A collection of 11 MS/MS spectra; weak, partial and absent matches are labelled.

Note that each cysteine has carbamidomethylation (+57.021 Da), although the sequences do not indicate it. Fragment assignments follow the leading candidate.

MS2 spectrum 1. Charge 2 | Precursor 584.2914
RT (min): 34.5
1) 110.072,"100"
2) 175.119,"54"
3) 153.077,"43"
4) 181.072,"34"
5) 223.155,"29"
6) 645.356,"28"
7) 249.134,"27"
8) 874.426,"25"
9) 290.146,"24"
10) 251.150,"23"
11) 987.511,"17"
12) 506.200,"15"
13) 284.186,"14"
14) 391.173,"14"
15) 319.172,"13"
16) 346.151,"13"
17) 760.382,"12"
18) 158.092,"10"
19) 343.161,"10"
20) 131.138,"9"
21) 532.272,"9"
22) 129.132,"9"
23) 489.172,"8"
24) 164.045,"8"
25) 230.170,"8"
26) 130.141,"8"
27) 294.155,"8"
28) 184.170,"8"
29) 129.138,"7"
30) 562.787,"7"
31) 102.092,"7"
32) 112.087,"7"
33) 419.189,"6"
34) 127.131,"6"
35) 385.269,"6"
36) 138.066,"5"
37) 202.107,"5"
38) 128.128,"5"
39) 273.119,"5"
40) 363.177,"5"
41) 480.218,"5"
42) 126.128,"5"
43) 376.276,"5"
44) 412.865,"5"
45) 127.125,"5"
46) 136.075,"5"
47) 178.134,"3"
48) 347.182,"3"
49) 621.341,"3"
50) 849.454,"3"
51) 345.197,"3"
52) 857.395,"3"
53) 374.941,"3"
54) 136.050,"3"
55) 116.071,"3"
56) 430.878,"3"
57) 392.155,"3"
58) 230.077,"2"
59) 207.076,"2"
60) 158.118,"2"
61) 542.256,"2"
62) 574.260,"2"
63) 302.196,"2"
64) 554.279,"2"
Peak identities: 110.072 Imm-H; 112.087 Imm-R-NH3; 153.077 a1; 158.092 y1-NH3; 175.119 y1; 181.072 b1; 230.077 internal-ND; 273.119 y2-NH3; 290.146 y2; 294.155 b2; 343.161 internal-LND; 391.173 b3-NH3; 419.189 y3; 506.200 b4-NH3; 532.272 y4; 645.356 y5; 760.382 y6; 857.395 y7-NH3; 874.426 y7; 987.511 y8
Putative peptide: [Carbamyl]-HLNDLLEDR
ID confidence: 99%
Alternatives: none in contention
Explained intensity: 59%; Order taken from the database: none

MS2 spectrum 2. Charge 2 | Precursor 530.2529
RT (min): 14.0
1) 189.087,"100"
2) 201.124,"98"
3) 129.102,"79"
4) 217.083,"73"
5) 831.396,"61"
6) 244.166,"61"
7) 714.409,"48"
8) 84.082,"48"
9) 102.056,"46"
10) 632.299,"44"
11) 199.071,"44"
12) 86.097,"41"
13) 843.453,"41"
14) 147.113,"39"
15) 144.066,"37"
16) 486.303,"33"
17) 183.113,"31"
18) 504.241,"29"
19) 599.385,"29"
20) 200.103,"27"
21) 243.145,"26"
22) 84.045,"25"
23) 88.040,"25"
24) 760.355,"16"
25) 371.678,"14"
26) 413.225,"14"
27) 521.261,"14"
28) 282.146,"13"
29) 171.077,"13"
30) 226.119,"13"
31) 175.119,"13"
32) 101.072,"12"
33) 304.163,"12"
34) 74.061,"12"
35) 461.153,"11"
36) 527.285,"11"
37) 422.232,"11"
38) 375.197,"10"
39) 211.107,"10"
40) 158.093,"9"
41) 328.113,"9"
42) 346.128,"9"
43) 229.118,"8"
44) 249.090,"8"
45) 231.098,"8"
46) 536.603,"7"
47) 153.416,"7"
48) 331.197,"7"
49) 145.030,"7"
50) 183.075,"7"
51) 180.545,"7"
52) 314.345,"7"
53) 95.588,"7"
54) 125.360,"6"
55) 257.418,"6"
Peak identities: 84.045 Imm-E-H2O; 101.072 Imm-Q; 102.056 a1; 158.093 y1-NH3; 175.119 y1; 201.124 a2; 211.107 b2-H2O; 229.118 b2; 282.146 b3-H2O; 304.163 y2; 371.678 y6-H2O++; 375.197 y3; 504.241 y4; 632.299 y5; 760.355 y6; 831.396 y7
Putative peptide: Q[Deamidated]VAQQEAER
ID confidence: 90%
Alternatives: none in contention
Explained intensity: 30%; Species: Homo sapiens; Order taken from the database: Q1-V2
Probably co-isolated: DTEDINKPK (2+), giving 147.113 y1; 217.083 b2; 244.166 y2; 461.153 b4; 486.303 y4; 599.385 y5; 714.409 y6; 843.453 y7

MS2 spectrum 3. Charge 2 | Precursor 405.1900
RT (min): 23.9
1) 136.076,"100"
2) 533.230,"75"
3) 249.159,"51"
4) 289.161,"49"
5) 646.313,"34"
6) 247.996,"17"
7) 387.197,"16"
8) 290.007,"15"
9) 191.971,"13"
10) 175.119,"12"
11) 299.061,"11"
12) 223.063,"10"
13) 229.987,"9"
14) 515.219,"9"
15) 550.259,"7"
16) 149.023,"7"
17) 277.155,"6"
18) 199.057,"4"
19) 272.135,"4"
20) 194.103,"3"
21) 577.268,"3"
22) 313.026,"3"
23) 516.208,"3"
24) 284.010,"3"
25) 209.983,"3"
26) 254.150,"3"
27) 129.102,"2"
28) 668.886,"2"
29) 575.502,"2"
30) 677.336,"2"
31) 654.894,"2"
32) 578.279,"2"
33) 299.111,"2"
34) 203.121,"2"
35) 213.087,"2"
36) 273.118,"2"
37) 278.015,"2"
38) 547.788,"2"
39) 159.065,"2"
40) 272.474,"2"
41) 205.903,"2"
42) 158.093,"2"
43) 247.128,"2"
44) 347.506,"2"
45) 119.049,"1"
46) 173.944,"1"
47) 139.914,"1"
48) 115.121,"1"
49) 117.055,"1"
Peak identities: 136.076 Imm-Y; 158.093 y1-NH3; 175.119 y1; 249.159 a2; 272.135 y2-NH3; 277.155 b2; 289.161 y2; 515.219 y4-H2O; 516.208 y4-NH3; 533.230 y4; 646.313 y5
Putative peptide: YLEDNR
ID confidence: 85%
Alternatives: something else - 15%
Explained intensity: 67%; Species: Homo sapiens; Order taken from the database: E3-D4

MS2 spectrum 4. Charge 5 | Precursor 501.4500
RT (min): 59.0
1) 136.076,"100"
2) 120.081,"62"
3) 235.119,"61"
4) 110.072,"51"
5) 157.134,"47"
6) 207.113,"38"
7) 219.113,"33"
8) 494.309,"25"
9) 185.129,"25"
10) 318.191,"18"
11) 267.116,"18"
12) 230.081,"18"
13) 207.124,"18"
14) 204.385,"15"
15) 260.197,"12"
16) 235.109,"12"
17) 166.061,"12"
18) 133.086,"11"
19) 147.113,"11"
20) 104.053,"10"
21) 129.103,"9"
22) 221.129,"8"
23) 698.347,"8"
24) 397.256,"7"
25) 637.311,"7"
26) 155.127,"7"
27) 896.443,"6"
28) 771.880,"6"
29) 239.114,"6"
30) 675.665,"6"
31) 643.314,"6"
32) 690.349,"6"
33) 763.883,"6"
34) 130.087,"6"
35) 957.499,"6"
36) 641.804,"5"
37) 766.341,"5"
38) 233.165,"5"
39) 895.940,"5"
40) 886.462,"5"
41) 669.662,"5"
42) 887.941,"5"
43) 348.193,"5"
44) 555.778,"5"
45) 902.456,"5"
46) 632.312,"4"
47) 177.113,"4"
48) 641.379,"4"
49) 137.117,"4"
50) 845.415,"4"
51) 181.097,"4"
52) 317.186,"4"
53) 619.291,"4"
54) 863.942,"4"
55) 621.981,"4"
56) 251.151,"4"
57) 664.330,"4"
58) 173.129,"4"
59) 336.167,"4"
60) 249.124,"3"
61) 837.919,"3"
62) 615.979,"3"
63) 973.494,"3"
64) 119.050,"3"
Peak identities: 104.053 Imm-M; 110.072 Imm-H; 120.081 Imm-F; 129.103 y1-H2O; 130.087 y1-NH3; 136.076 Imm-Y; 147.113 y1; 157.134 a2; 185.129 b2; 207.113 internal-AY-CO; 207.124 internal-PH-CO; 221.129 internal-TF-CO; 235.109 internal-AY; 235.119 internal-PH; 239.114 internal-HT; 249.124 internal-TF; 251.151 internal-HL; 260.197 y2; 336.167 internal-PHT; 348.193 b3; 397.256 y3; 494.309 y4; 555.778 y9++; 641.379 y5; 641.804 y11++; 643.314 y16+++; 675.665 y17+++; 698.347 y12++; 771.880 y13++; 845.415 y14++; 863.942 y15-CH4SO++; 895.940 y15++; 896.443 y15++ isotope; 902.456 y7; 973.494 y8
Putative peptide: LAYMPHTFFIGDHANM[Oxidation]FPHLK
ID confidence: 99%
Alternatives: none in contention
Explained intensity: 72%; Species: Homo sapiens; Order taken from the database: L1-A2, G11-D12, N15-M16

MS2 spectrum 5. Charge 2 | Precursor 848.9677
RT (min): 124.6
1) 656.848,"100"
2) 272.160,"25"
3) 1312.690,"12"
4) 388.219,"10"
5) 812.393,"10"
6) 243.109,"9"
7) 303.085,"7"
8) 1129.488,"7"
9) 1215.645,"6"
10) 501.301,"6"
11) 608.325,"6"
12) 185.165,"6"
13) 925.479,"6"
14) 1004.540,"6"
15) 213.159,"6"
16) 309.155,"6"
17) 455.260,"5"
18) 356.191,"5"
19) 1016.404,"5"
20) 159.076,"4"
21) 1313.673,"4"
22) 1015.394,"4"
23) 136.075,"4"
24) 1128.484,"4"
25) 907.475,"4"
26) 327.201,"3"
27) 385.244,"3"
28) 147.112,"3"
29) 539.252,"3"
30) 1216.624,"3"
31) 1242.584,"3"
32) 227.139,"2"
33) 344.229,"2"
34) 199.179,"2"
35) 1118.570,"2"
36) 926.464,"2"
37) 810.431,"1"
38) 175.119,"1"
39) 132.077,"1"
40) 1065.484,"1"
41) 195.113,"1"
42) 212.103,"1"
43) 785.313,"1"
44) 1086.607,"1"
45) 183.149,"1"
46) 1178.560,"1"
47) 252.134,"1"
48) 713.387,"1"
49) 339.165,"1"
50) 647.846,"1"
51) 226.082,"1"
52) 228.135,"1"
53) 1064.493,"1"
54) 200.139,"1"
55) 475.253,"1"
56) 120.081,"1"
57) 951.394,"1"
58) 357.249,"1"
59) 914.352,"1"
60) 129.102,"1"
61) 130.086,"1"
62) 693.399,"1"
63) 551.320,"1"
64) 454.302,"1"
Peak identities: 129.102 y1-H2O; 130.086 y1-NH3; 147.112 y1; 159.076 b2; 195.113 internal-PP; 212.103 internal-PGG; 252.134 internal-PPG; 272.160 b3; 309.155 internal-PPGG; 357.249 a4; 385.244 b4; 388.219 y4; 501.301 y5; 608.325 y13++; 647.846 y14-H2O++; 656.848 y14++; 693.399 b8; 713.387 y7; 810.431 y8; 1004.540 y10; 1118.570 y12; 1215.645 y13; 1312.690 y14
Putative peptide: SALLPPGGPPPPDLPGSK
ID confidence: 99%
Alternatives: none in contention
Explained intensity: 61%; Species: Homo sapiens; Order taken from the database: S1-A2, P12-D13, P15-S17

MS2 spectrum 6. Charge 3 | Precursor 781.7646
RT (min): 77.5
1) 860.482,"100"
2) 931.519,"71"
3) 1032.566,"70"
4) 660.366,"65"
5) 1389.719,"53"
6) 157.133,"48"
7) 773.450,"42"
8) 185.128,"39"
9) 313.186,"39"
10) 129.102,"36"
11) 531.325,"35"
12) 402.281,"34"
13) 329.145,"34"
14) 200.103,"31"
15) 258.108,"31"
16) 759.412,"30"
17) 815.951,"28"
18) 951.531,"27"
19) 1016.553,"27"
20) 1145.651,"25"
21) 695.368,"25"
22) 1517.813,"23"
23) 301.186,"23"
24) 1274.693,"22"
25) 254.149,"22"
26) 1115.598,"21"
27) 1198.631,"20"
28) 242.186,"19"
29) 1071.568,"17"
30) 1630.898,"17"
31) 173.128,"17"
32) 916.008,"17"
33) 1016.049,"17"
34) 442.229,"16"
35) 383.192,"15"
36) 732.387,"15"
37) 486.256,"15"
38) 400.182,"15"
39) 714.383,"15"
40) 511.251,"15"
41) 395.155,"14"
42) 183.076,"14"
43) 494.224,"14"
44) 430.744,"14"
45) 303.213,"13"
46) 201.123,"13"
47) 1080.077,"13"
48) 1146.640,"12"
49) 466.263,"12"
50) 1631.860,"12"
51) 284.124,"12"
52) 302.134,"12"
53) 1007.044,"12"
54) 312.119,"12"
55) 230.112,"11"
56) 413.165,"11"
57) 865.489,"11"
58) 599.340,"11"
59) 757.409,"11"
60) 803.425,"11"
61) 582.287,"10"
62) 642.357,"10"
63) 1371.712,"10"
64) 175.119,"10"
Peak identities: 129.102 y1-H2O; 157.133 a2; 173.128 internal-TV-CO; 185.128 b2; 200.103 internal-AQ; 201.123 internal-TV; 230.112 internal-QE-CO; 242.186 internal-LK; 258.108 internal-QE; 284.124 internal-EAT-H2O; 302.134 internal-EAT; 303.213 y2; 313.186 b3; 329.145 internal-AQE; 400.182 internal-AQEA; 402.281 y3; 430.744 y7++; 442.229 b4; 466.263 y8++; 486.256 internal-LKDE; 531.325 y4; 642.357 y5-H2O; 660.366 y5; 695.368 y12++; 759.412 y13++; 773.450 y6; 815.951 y14++; 860.482 y7; 865.489 y15++; 916.008 y16++; 931.519 y8; 951.531 y17++; 1007.044 y18-H2O++; 1016.049 y18++; 1016.553 y18++ isotope; 1032.566 y9; 1071.568 y19-NH3++; 1080.077 y19++; 1115.598 y20++; 1145.651 y10; 1198.631 b11; 1274.693 y11; 1371.712 y12-H2O; 1389.719 y12; 1517.813 y13; 1630.898 y14
Putative peptide: IAQEATVLKDELTASLEEVRK
ID confidence: 99%
Alternatives: none in contention
Explained intensity: 84%; Species: Homo sapiens; Order taken from the database: R20-K21

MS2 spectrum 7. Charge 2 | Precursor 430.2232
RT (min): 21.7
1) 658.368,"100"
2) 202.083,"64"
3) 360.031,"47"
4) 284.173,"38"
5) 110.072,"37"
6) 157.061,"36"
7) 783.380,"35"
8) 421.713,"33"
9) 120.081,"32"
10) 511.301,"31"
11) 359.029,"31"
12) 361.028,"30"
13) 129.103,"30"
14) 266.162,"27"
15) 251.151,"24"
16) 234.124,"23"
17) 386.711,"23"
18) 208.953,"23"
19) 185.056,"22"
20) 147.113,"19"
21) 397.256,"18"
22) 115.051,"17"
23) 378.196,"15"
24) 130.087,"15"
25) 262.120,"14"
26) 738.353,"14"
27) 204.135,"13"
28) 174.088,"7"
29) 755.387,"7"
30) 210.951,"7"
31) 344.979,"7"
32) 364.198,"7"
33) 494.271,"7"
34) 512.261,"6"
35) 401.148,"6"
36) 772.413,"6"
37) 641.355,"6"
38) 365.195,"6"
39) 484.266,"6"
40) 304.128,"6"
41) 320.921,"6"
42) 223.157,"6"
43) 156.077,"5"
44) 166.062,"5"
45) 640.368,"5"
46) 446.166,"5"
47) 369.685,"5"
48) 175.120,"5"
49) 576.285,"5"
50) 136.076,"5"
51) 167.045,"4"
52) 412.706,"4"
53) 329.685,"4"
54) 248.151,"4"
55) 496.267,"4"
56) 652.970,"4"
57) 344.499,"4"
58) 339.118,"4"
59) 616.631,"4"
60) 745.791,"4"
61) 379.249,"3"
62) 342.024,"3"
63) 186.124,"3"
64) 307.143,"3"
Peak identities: 110.072 Imm-H; 120.081 Imm-F; 129.103 y1-H2O; 130.087 y1-NH3; 147.113 y1; 174.088 a2; 185.056 b2-NH3; 202.083 b2; 223.157 internal-LH-CO; 234.124 internal-NF-CO; 251.151 internal-LH; 262.120 internal-NF; 266.162 y2-H2O; 284.173 y2; 329.685 y5++; 365.195 internal-NLH; 378.196 y6-NH3++; 379.249 y3-H2O; 386.711 y6++; 397.256 y3; 421.713 precursor-NH3++; 446.166 b4-NH3; 494.271 y4-NH3; 511.301 y4; 512.261 internal-FNLH; 576.285 b5; 658.368 y5; 755.387 y6-NH3; 772.413 y6
Putative peptide: SNFNLHK
ID confidence: 99%
Alternatives: none in contention
Explained intensity: 63%; Species: Homo sapiens; Order taken from the database: none

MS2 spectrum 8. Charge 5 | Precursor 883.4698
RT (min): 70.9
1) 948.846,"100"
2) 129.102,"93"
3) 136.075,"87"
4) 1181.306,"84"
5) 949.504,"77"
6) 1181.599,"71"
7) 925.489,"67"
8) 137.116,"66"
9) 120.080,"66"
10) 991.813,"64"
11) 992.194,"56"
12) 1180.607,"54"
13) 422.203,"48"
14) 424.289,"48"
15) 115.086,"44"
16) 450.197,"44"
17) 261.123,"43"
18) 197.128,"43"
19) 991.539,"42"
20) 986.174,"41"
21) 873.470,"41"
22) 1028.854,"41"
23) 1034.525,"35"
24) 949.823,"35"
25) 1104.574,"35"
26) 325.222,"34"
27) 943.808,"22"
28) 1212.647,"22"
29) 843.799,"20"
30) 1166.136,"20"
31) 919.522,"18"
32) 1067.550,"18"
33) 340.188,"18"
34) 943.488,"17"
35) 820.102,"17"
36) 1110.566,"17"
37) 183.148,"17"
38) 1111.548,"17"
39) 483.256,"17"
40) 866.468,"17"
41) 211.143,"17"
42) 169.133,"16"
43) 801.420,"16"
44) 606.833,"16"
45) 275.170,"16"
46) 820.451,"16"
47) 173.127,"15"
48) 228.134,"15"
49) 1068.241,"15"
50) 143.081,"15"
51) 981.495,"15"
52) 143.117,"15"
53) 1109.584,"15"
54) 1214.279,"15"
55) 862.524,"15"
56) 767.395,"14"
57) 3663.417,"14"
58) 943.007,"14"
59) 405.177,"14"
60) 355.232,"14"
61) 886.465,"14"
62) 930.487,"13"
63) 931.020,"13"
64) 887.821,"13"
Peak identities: 115.086 a2; 120.080 Imm-F; 129.102 y1-H2O; 136.075 Imm-Y; 143.081 b2; 275.170 y2; 325.222 internal-PVK; 340.188 internal-PLE; 405.177 internal-SGYP; 422.203 a5; 424.289 internal-PVKV; 450.197 b5; 606.833 b12++; 919.522 y8; 925.489 y24+++; 1109.584 y19++; 1166.136 y20++; 1212.647 b12
Putative peptide: AASGYPVKVPLEVQEADEAKLQ[Deamidated]QTEAELRKVDEAIALFQK
ID confidence: 45%
Alternatives: AASGYPVKVPLEVQEADEAKLQQ[Deamidated]TEAELRKVDEAIALFQK - 35%; AASGYPVKVPLEVQEADEAKLQQTEAELRKVDEAIALFQK picked at isotope +1 - 10%
Species: Homo sapiens

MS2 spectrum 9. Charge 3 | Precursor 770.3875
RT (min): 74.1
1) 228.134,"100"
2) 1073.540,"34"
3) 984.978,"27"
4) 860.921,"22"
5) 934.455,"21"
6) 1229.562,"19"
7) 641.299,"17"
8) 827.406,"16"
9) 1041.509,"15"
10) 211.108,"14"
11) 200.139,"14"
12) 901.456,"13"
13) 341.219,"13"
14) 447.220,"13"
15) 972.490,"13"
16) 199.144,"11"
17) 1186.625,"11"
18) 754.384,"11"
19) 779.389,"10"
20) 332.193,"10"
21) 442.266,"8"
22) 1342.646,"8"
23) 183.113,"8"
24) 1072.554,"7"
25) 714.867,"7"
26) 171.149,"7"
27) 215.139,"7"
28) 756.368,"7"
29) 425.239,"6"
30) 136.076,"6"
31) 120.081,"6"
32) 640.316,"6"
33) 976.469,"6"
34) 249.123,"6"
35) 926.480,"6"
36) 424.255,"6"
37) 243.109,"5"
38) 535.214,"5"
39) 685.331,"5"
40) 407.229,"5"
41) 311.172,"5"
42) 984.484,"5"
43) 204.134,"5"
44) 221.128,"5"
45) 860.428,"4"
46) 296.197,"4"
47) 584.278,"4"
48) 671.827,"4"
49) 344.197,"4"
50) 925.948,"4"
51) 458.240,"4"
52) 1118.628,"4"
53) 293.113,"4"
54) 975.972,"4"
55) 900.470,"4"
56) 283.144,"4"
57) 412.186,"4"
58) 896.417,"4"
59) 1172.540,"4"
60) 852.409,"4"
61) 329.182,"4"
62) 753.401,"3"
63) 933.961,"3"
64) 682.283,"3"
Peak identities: 120.081 Imm-F; 136.076 Imm-Y; 200.139 a2; 204.134 y2; 211.108 b2-NH3; 215.139 internal-IT; 221.128 internal-TF-CO; 228.134 b2; 243.109 internal-NQ; 249.123 internal-TF; 293.113 internal-YE; 311.172 internal-NIT-H2O; 329.182 internal-NIT; 332.193 y4; 341.219 b3; 412.186 internal-TFY; 424.255 b4-H2O; 425.239 b4-NH3; 442.266 b4; 447.220 y5; 535.214 internal-YENQ; 584.278 y6; 641.299 y7; 714.867 y14++; 754.384 y8; 779.389 y15++; 852.409 y16-NH3++; 860.921 y16++; 901.456 y9; 925.948 y17-NH3++; 934.455 y17++; 972.490 y10; 975.972 y18-H2O++; 976.469 y18-NH3++; 984.978 y18++; 1041.509 y19++; 1073.540 y11; 1186.625 y12
Putative peptide: LNITFYENQITAFLGHN[Deamidated]GAGK
ID confidence: 99%
Alternatives: none in contention
Explained intensity: 75%; Species: Homo sapiens; Order taken from the database: L1-N2, N8-Q9, G18-A19, G20-K21

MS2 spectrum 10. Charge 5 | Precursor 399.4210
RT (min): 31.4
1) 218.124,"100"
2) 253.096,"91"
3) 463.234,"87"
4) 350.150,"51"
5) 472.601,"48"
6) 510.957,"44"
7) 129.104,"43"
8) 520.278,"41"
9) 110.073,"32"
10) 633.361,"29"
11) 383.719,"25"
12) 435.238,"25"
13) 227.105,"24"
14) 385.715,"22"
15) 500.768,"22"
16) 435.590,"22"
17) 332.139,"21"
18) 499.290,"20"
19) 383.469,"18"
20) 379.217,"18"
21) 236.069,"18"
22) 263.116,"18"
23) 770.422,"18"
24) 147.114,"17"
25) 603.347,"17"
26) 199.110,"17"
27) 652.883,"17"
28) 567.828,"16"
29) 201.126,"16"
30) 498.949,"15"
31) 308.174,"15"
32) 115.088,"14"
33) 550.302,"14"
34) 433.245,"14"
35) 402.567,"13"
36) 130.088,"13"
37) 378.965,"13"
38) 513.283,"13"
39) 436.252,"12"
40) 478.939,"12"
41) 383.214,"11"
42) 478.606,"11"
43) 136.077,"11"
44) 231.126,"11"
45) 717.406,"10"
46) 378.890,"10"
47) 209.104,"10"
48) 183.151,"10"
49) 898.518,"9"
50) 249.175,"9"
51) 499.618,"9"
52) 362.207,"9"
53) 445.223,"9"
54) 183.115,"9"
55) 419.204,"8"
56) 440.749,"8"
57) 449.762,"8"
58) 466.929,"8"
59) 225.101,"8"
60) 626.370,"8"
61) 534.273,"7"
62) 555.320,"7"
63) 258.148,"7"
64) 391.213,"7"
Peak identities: 110.073 Imm-H; 129.104 y1-H2O; 130.088 y1-NH3; 147.114 y1; 183.115 internal-LS-H2O; 199.110 internal-PE-CO; 201.126 internal-LS; 209.104 internal-AH; 225.101 a2; 227.105 internal-PE; 253.096 b2; 258.148 y2-NH3; 308.174 internal-VAH; 332.139 b3-H2O; 350.150 b3; 362.207 y3; 378.890 y10+++; 385.715 y7++; 402.567 y11+++; 433.245 y4; 435.238 a4; 435.590 y12+++; 445.223 b4-H2O; 449.762 y8++; 463.234 b4; 478.606 y13+++; 478.939 y13+++ isotope; 510.957 y14+++; 520.278 y5; 534.273 internal-PEVAH; 567.828 y10++; 603.347 y11++; 633.361 y6; 652.883 y12++; 717.406 y13++; 770.422 y7; 898.518 y8
Putative peptide: DHPLPEVAHVKHLSASQK
ID confidence: 99%
Alternatives: none in contention
Explained intensity: 63%; Species: Homo sapiens; Order taken from the database: D1-H2, H9-V10, S16-Q17

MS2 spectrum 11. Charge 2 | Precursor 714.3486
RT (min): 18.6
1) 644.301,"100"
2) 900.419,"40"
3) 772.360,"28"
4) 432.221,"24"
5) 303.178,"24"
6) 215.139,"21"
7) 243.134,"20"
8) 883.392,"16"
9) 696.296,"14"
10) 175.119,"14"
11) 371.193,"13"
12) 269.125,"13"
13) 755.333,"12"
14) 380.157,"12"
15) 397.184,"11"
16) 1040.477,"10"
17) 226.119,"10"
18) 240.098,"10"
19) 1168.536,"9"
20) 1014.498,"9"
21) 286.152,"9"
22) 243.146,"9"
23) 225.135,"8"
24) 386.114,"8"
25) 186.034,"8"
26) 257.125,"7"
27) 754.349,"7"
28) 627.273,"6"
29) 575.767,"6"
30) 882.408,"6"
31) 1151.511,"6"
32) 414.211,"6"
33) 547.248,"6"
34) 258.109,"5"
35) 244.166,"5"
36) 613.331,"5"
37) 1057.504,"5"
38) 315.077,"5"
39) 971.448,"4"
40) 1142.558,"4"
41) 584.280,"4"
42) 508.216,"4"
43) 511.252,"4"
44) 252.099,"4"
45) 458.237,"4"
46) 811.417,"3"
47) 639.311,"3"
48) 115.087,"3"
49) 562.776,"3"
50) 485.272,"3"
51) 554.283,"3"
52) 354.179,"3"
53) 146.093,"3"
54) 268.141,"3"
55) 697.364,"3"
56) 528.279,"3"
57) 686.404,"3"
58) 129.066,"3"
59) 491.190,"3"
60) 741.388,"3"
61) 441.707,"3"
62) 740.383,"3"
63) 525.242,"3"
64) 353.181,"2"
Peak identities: 175.119 y1; 215.139 a2; 226.119 internal-QP; 240.098 internal-EQ-H2O; 243.134 b2; 257.125 internal-QQ; 258.109 internal-EQ; 286.152 y2-NH3; 303.178 y2; 353.181 b3-H2O; 354.179 internal-QQP; 371.193 b3; 414.211 y3-H2O; 432.221 y3; 441.707 y7-H2O++; 511.252 b4-NH3; 528.279 b4; 547.248 y4; 584.280 y9-H2O++; 627.273 y5-NH3; 639.311 b5-NH3; 644.301 y5; 754.349 y6-H2O; 755.333 y6-NH3; 772.360 y6; 882.408 y7-H2O; 883.392 y7-NH3; 900.419 y7; 1040.477 y8-NH3; 1057.504 y8; 1168.536 y9-NH3
Putative peptide: LEQR[Deamidated]QQPDEQR
ID confidence: 99%
Alternatives: none in contention
Explained intensity: 70%; Species: Homo sapiens; Order taken from the database: L1-E2

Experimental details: Sample: Homo sapiens. Proteolytic enzyme: trypsin. Frag. method: HCD.